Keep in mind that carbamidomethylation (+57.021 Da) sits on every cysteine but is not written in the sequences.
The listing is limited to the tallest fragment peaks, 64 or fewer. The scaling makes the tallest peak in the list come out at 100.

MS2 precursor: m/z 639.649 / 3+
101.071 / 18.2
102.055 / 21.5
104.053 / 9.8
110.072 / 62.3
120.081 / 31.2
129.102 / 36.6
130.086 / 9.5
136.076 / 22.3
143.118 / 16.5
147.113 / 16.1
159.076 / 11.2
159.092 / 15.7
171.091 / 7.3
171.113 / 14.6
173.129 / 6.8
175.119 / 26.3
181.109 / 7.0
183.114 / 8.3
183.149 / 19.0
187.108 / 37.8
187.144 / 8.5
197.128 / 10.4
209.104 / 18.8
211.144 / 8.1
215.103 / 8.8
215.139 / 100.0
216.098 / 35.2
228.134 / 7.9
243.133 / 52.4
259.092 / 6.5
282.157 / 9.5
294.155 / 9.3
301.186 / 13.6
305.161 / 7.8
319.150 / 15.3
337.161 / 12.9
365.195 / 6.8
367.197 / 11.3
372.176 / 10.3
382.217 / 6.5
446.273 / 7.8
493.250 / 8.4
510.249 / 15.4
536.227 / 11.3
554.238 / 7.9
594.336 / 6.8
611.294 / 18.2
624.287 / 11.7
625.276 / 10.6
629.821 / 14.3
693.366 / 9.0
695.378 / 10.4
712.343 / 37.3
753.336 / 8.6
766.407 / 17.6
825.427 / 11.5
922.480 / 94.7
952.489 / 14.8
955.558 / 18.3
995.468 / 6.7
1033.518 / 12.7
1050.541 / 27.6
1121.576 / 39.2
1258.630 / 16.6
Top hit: LEEMGVHAQPLTTGMFR
Conf.: 0.99
Elemental formula: C83H133N23O25S2; Calculated monoisotopic mass: 1915.9284 Da; Intensity explained: 61%; Bonds covered: 11 of 16; Protein's organism: Neurospora crassa; Precursor neutral mass: 1915.925 Da
Fragment assignments: 215.139: a2, 922.480: y8, 110.072: H immonium, 243.133: b2, 1121.576: y10, 712.343: y6, 120.081: F immonium, 1050.541: y9, 175.119: y1, 102.055: E immonium, 183.149: PL-CO internal, 209.104: HA internal, 101.071: Q immonium, 611.294: y5, 1258.630: y11, 510.249: y4, 629.821: y11++, 337.161: HAQ internal, 1033.518: y9-NH3, 825.427: y7, 159.076: TG internal, 372.176: b3, 104.053: M immonium, 294.155: GVH internal, 211.144: PL internal, 305.161: y2-NH3, 181.109: HA-CO internal, 365.195: GVHA internal, 995.468: b9, 259.092: EE internal

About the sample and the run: Taxon: Neurospora crassa. Sample details: strain: FGSC 2489; genotype: wild type; medium: Vogel's salts, pre-grown on 2% sucrose; treatment: glucomannodextrins; dose: 2 mM; time: 2 minute. The enzyme used for digestion was trypsin. Acquisition was done on Q Exactive.